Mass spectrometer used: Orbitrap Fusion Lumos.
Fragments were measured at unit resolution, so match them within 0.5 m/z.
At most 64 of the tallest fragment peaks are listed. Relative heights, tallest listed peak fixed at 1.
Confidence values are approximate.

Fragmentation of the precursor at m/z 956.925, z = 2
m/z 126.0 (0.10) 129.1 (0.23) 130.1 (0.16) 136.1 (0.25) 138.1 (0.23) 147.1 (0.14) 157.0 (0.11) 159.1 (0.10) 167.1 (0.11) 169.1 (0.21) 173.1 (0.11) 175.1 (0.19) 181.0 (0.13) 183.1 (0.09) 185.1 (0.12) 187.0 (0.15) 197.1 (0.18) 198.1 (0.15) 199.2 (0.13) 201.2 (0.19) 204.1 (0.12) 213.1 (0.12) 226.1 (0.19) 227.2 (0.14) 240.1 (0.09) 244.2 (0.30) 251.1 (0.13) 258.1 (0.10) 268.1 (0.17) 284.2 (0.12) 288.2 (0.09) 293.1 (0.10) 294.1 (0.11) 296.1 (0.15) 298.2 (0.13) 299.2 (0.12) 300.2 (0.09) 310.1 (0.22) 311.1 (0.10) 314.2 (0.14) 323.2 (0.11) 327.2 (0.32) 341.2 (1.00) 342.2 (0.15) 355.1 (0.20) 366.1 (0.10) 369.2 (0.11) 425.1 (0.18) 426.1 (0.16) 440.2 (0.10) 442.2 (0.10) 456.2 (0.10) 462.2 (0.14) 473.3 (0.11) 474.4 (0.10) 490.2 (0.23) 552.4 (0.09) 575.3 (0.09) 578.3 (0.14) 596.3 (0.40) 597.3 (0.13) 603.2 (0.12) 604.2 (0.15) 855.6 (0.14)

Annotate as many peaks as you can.
y(1) 147.1 | y(2) 244.2 | y(3) 341.2 | y(4) 442.2 | y(6) 596.3 | y(9) 855.6 | b(2) 296.1 | b(3) 425.1 | y(1)-H2O 129.1 | y(3)-H2O 323.2 | b(3)-H3PO4 327.2 | b(4)-H3PO4 490.2 | b(5)-H3PO4 603.2 | a(2) 268.1 | imm(Y) 136.1 | y(6) isotope 597.3

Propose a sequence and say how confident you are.
S(+79.97)QEYLLDEGMAPGTPPK (0.99)